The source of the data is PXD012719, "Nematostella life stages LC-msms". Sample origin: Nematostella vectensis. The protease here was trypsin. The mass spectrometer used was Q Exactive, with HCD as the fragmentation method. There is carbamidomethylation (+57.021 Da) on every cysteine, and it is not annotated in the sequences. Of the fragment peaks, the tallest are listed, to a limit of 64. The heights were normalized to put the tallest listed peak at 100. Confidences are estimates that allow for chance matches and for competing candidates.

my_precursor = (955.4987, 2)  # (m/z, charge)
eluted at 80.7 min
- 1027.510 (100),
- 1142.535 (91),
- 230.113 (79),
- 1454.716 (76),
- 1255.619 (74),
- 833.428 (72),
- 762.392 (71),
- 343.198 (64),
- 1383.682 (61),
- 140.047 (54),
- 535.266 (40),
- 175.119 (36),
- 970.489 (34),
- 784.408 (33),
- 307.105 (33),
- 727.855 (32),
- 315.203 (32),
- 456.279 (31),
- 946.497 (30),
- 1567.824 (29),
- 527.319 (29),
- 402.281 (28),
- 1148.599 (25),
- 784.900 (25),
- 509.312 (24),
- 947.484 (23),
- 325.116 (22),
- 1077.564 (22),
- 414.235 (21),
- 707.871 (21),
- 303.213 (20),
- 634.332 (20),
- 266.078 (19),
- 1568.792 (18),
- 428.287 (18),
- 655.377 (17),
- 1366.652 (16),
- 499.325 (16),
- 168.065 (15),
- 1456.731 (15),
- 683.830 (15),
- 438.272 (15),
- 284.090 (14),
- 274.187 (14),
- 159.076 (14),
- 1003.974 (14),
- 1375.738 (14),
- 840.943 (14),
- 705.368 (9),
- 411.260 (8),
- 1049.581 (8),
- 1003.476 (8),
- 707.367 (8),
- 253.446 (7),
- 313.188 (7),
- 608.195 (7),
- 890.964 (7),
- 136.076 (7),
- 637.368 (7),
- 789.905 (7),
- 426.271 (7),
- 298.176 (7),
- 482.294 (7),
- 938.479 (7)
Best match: TGALLAQLDGHAGAVTCVR
Assignment confidence: 99%
Modifications: only the fixed ones
Calculated monoisotopic mass: 1908.9840 Da
Mass error: -0.6 ppm
Explained intensity: 73%
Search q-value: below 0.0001
From protein: WD40 repeat-like protein (NEMVEDRAFT_v1g94209, A7RUR9)
Location: 19-37
Organism: Nematostella vectensis
Measured neutral mass: 1908.983 Da
Residues whose order the peaks leave open: T1-G2, T16-C17
Peak labels:
- 1027.510 (100) <y10>,
- 1142.535 (91) <y11>,
- 230.113 (79) <b3>,
- 1454.716 (76) <y14>,
- 1255.619 (74) <y12>,
- 833.428 (72) <y8>,
- 762.392 (71) <y7>,
- 343.198 (64) <b4>,
- 1383.682 (61) <y13>,
- 140.047 (54) <?>,
- 535.266 (40) <y4>,
- 175.119 (36) <y1>,
- 970.489 (34) <y9>,
- 784.408 (33) <y15++>,
- 307.105 (33) <?>,
- 727.855 (32) <y14++>,
- 315.203 (32) <a4>,
- 456.279 (31) <b5>,
- 946.497 (30) <precursor-H2O++>,
- 1567.824 (29) <?>,
- 527.319 (29) <b6>,
- 402.281 (28) <?>,
- 1148.599 (25) <b12>,
- 784.900 (25) <?>,
- 509.312 (24) <b6-H2O>,
- 947.484 (23) <?>,
- 325.116 (22) <?>,
- 1077.564 (22) <b11>,
- 414.235 (21) <?>,
- 707.871 (21) <?>,
- 303.213 (20) <?>,
- 634.332 (20) <y5>,
- 266.078 (19) <?>,
- 1568.792 (18) <?>,
- 428.287 (18) <a5>,
- 655.377 (17) <b7>,
- 1366.652 (16) <y13-NH3>,
- 499.325 (16) <a6>,
- 168.065 (15) <?>,
- 1456.731 (15) <?>,
- 683.830 (15) <y13-NH3++>,
- 438.272 (15) <b5-H2O>,
- 284.090 (14) <?>,
- 274.187 (14) <y2>,
- 159.076 (14) <b2>,
- 1003.974 (14) <?>,
- 1375.738 (14) <b15>,
- 840.943 (14) <y16++>,
- 705.368 (9) <y6>,
- 411.260 (8) <?>,
- 1049.581 (8) <?>,
- 1003.476 (8) <?>,
- 707.367 (8) <?>,
- 253.446 (7) <?>,
- 313.188 (7) <int(LAQ)>,
- 608.195 (7) <?>,
- 890.964 (7) <?>,
- 136.076 (7) <?>,
- 637.368 (7) <b7-H2O>,
- 789.905 (7) <?>,
- 426.271 (7) <int(LLAQ)>,
- 298.176 (7) <?>,
- 482.294 (7) <?>,
- 938.479 (7) <?>